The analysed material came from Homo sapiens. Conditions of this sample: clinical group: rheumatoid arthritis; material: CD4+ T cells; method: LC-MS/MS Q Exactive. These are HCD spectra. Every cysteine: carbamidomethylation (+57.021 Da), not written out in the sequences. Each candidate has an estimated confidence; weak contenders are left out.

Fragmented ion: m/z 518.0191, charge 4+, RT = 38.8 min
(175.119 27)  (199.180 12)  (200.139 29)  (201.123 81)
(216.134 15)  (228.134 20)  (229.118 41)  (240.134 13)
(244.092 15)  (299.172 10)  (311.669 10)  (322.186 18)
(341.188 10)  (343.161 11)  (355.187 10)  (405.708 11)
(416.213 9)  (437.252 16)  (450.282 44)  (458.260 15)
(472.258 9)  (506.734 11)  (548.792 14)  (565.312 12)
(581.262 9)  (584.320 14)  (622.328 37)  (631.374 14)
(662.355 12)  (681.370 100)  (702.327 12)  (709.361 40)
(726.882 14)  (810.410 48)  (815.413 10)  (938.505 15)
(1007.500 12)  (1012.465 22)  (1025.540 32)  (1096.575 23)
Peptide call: SM(ox)VALVENLASKEPFYVR
Conf.: 0.90
Competing matches: none
PTMs: oxidation on M2
Matched intensity: 42%
Protein: Unconventional myosin-Ig (MYO1G, B0I1T2)
Protein positions: 583-600
Species: Homo sapiens
Measured neutral mass: 2068.047 Da
Residues whose order the peaks leave open: S1-V6, N8-L9, Y16-V17
Peak assignments: 681.370 -> y5; 810.410 -> y6; 1025.540 -> y8; 175.119 -> y1; 1096.575 -> y9; 437.252 -> y3; 938.505 -> y7; 584.320 -> y4; 548.792 -> y9^2; 726.882 -> y12^2; 662.355 -> y11^2; 343.161 -> int. VEN; 405.708 -> y6^2; 341.188 -> y5^2; 299.172 -> int. NLA; 416.213 -> int. ASKE